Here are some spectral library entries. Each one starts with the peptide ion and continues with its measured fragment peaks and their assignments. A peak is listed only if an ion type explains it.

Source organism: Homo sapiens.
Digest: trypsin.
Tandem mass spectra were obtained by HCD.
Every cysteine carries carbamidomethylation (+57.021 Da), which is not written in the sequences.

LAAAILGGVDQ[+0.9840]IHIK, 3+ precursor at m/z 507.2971
129.10,0.384 y1-H2O|130.09,0.195 y1-NH3|143.08,0.191 int. AA|147.11,0.323 y1
157.13,0.956 a2|185.13,0.886 b2|199.18,0.310 int. IL-CO|214.12,0.334 int. AAA
223.15,0.183 int. IH-CO|227.17,0.132 int. IL|228.13,0.092 int. LGG|251.15,0.361 int. IH
256.16,0.788 b3|260.20,0.172 y2|299.21,0.371 a4|327.20,0.489 b4
364.23,0.127 int. IHI|369.25,0.108 int. AAIL|380.19,0.087 int. Q[+0.9840]IH|397.25,0.453 y3
412.29,0.100 a5|440.29,0.156 b5|484.26,0.087 y9(2+)|495.22,0.187 int. DQ[+0.9840]IH
510.34,0.199 y4|540.81,0.084 y10(2+)|639.39,0.159 y5|754.41,0.544 y6
853.47,0.092 y7|910.50,0.248 y8|967.52,1.000 y9|1080.61,0.449 y10
P(correct): 99%

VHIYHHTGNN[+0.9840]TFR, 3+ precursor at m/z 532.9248
120.08,0.225 F immonium|136.08,0.276 Y immonium|175.12,0.510 y1|209.14,0.246 a2
223.16,0.285 int. HI-CO|230.08,0.621 int. NN[+0.9840]|237.13,1.000 b2|251.15,0.247 int. HI
301.13,0.345 int. YH|350.22,0.281 b3|414.21,0.304 int. HIY|423.23,0.845 y3
465.21,0.288 y8-H2O(2+)|474.22,0.354 y8(2+)|499.90,0.270 y12(3+)|538.26,0.205 y4
542.75,0.234 y9(2+)|543.25,0.234 y9(2+) 13C|551.27,0.187 int. HIYH|615.27,0.164 y10-H2O(2+)
622.34,0.124 a5|624.28,0.207 y10(2+)|650.34,0.125 b5|652.31,0.140 y5
671.82,0.156 y11-H2O(2+)|672.31,0.191 y11-NH3(2+)|680.82,0.236 y11(2+)|709.32,0.522 y6
810.37,0.652 y7|929.42,0.148 y8-H2O|947.43,0.514 y8
P(correct): 98%

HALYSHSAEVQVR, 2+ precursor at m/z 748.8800
136.08,0.063 Y immonium|175.12,0.230 y1|181.11,0.296 a2|185.13,0.033 int. AL
209.10,1.000 b2|304.18,0.547 b3-H2O|322.19,0.328 b3|402.24,0.047 y3
457.25,0.054 a4|463.25,0.057 y8(2+)|485.25,0.175 b4|501.31,0.166 y4
506.76,0.044 y9(2+)|588.30,0.040 y10(2+)|630.35,0.054 y5|644.83,0.155 y11(2+)
680.35,0.122 y12(2+)|680.85,0.165 y12(2+) 13C|691.34,0.037 b6-H2O|701.39,0.172 y6
739.87,0.187 precursor-H2O(2+)|740.38,0.279 precursor-NH3(2+)|788.43,0.444 y7|925.48,0.416 y8
1012.51,0.582 y9|1175.59,0.623 y10|1271.63,0.057 y11-NH3|1288.67,0.561 y11
1359.69,0.109 y12|1360.70,0.125 y12 13C
P(correct): 99%